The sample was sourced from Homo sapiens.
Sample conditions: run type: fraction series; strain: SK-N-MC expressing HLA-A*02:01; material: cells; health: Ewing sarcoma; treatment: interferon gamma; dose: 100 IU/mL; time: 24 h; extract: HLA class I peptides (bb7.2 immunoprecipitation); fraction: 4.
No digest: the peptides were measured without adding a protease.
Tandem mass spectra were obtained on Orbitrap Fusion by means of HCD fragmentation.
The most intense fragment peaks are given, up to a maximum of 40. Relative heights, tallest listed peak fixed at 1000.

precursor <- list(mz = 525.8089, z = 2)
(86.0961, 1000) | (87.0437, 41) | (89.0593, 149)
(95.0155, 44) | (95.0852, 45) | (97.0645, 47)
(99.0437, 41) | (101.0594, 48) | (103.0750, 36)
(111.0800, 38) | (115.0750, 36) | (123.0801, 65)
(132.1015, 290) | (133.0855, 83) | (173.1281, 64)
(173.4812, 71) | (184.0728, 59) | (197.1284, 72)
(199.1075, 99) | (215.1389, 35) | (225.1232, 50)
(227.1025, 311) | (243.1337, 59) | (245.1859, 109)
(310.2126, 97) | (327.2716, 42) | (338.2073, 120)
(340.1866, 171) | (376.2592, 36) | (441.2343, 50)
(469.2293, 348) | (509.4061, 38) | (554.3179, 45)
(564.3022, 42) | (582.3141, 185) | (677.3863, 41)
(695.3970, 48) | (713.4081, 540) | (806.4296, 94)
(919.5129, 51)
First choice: (-17.03)-QLIPELELL
Est. probability: 99%
PTMs: cyclisation to pyroglutamate on the N-terminus
Calculated mass: 1049.6009 Da
Precursor mass error: +2.3 ppm
Bonds covered: 6 of 8
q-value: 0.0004
Source protein: Double-strand-break repair protein rad21 homolog (RAD21, O60216)
Position in protein: 514-522
Organism: Homo sapiens
Assigned peaks:
86.10,immonium L/I
132.10,y1
197.13,a2
199.11,internal PE-CO
215.14,internal EL-CO
225.12,b2
227.10,internal PE
243.13,internal EL
245.19,y2
310.21,a3
338.21,b3
340.19,internal IPE
469.23,internal PELE
564.30,b5
582.31,internal PELEL
677.39,b6
695.40,y6-H2O
713.41,y6
806.43,b7
919.51,b8